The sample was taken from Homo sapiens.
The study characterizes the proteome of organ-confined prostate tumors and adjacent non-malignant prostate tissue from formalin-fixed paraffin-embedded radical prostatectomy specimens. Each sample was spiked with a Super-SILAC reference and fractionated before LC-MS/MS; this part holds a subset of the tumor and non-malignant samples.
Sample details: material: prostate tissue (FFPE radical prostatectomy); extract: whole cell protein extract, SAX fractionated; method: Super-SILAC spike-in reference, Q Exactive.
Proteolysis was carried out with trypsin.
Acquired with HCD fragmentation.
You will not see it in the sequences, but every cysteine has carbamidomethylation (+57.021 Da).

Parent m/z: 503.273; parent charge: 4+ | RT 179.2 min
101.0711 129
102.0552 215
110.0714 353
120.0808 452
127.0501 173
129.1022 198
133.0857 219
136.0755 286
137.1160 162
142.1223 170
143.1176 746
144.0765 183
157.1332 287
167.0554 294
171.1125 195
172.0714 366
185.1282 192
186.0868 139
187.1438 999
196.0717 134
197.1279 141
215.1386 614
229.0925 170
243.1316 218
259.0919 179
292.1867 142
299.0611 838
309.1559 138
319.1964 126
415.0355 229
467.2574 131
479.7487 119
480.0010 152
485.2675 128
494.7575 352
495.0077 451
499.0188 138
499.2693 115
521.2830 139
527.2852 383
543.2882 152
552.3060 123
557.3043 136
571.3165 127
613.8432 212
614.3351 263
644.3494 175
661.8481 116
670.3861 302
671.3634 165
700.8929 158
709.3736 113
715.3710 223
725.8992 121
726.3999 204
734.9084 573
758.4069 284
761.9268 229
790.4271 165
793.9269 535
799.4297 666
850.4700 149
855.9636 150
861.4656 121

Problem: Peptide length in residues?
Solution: Residues: 19.

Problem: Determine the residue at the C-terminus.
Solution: Lysine, symbol K.

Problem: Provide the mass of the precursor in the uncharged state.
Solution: M = (m/z − 1.00728) × 4 = 2009.063 Da.

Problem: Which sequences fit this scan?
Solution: NGGALEELIRELTASHATK
Chance of being right: 99%
Other candidates: none found

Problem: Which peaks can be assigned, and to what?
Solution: 102.06 -> immonium E, 110.07 -> immonium H, 129.10 -> y1-18, 144.08 -> a2, 172.07 -> b2, 186.09 -> int(GGA), 229.09 -> b3, 319.20 -> y3, 499.02 -> precursor-17(4+), 499.27 -> precursor-17(4+) 13C, 527.29 -> b10(2+), 543.29 -> y5, 557.30 -> y10(2+), 613.84 -> y11(2+), 670.39 -> y12(2+), 715.37 -> y7, 725.90 -> y13-18(2+), 726.40 -> y13-17(2+), 734.91 -> y13(2+), 790.43 -> y14-18(2+), 799.43 -> y14(2+), 855.96 -> y15(2+)

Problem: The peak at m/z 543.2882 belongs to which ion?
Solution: What appears at m/z 543.2882 is y5, namely the last 5 residues (SHATK), charge 1+.

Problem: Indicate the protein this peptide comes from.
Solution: Dehydrogenase/reductase SDR family member 7B (DHRS7B, Q6IAN0), residues 85 to 103.

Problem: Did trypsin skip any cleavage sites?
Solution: No cut occurred after R10, so the count is 1.